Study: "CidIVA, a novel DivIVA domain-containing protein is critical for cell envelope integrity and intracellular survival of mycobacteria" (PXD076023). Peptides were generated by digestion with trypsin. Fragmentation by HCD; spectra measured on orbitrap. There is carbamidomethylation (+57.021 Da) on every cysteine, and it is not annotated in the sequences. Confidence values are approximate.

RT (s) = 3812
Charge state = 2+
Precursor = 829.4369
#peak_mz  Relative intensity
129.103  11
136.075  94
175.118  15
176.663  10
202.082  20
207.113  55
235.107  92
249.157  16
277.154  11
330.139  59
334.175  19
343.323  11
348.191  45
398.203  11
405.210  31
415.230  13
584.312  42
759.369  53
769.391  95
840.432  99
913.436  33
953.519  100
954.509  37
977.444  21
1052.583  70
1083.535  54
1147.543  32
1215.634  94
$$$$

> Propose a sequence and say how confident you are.
NSAGLYVLAGQPASGPR 99%

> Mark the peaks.
y1 175.12
y6 584.31
y8 769.39
y9 840.43
y10 953.52
y11 1052.58
y12 1215.63
b2 202.08
b4 330.14
int LY-CO 249.16
int LY 277.15
int GLY 334.18
int AGLY 405.21
Imm-Y 136.08
Further peaks fit a co-eluting peptide: AYLYGLM(ox)AGGEAGVNR (2+), giving b2 235.11, b3 348.19, y8 759.37, y10 977.44, y12 1147.54